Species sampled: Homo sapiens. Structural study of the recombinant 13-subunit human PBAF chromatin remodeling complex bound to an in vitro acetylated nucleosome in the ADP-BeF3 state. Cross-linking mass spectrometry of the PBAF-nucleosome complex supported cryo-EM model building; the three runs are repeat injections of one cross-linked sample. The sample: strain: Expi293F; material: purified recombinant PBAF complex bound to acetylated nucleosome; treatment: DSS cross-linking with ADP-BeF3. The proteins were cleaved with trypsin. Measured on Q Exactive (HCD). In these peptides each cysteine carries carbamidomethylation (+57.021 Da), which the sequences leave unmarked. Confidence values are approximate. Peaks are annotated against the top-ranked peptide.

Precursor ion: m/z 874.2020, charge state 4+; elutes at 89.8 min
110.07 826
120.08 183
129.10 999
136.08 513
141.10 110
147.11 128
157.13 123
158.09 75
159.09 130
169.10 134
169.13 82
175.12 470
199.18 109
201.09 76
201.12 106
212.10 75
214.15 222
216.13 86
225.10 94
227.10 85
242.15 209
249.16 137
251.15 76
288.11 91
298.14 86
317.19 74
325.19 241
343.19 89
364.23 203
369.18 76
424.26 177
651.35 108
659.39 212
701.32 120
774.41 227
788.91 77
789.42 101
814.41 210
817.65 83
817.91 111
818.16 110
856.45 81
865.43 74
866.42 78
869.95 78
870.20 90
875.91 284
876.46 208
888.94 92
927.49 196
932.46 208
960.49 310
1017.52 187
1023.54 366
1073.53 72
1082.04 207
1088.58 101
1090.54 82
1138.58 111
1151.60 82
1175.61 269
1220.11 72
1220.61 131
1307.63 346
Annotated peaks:
| m/z | ion |
|---|---|
| 175.12 | y1 |
| 317.19 | y3 |
| 659.39 | y6 |
| 774.41 | y7 |
| 960.49 | y8 |
| 1088.58 | y9 |
| 1175.61 | y10 |
| 788.91 | y14++ |
| 888.94 | y16++ |
| 932.46 | y17++ |
| 1017.52 | y19++ |
| 1082.04 | y20++ |
| 1138.58 | y21++ |
| 1220.11 | y22++ |
| 856.45 | y23+++ |
| 364.23 | b3 |
| 651.35 | b6 |
| 814.41 | b7 |
| 927.49 | b8 |
| 158.09 | y1-NH3 |
| 1073.53 | y20-NH3++ |
| 1151.60 | b21-NH3++ |
| 199.18 | a2 |
| 869.95 | prec-NH3++++ |
| 201.09 | EA internal |
| 201.12 | LS internal |
| 216.13 | SK internal |
| 225.10 | HS internal |
| 251.15 | LH internal |
| 110.07 | immonium H |
| 136.08 | immonium Y |
| 159.09 | immonium W |
| 789.42 | y14++ 13C |
| 870.20 | prec-NH3++++ 13C |
| 1220.61 | y22++ 13C |
Putative peptide: LLHSEAYLKYIEGLSAESNSISKWDQTLAAR
Confidence: near certain
Could also be: none
Modified residues: none | Molecular formula: C156H245N41O50 | Calculated mass: 3492.7889 Da | Intensity explained: 54% | Cleavages seen: 18 of 30 | Protein match: Protein polybromo-1 (PBRM1, Q86U86) | Observed mass: 3492.779 Da